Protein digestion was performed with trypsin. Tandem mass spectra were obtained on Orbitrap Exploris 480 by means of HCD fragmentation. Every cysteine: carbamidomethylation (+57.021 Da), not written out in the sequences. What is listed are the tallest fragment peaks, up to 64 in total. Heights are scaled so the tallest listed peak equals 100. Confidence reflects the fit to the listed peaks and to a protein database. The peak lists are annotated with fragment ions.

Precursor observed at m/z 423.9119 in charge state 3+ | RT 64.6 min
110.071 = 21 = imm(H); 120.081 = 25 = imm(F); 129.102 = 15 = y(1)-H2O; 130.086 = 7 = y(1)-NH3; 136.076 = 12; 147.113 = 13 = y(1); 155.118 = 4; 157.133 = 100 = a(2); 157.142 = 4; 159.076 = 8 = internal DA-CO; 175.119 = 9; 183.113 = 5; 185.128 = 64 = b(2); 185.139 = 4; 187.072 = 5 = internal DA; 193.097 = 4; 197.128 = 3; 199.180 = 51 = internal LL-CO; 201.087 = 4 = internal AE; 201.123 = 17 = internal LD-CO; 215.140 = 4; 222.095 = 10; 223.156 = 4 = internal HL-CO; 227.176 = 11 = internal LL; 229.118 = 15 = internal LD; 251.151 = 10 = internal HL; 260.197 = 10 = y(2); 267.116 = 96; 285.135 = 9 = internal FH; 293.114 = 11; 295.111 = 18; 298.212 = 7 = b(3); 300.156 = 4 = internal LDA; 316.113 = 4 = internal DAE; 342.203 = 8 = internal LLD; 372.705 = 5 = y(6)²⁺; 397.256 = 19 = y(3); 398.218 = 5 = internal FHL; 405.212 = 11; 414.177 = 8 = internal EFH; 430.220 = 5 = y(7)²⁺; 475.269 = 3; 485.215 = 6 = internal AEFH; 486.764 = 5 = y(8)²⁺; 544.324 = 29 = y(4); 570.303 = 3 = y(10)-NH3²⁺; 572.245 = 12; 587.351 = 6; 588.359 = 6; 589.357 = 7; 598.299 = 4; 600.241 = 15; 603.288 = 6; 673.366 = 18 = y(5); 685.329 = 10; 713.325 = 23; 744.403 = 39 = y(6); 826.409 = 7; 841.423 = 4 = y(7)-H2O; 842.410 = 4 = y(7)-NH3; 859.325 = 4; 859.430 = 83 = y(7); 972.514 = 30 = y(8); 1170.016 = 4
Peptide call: LALLDAEFHLK - 0.99
Mods: none | Chemical formula: C60H96N14O16 | Mass error: +0.8 ppm | Backbone bonds with an ion: 9 of 10 | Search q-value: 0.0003 | Observed mass: 1268.714 Da | Residues the ladder does not order: L1-A2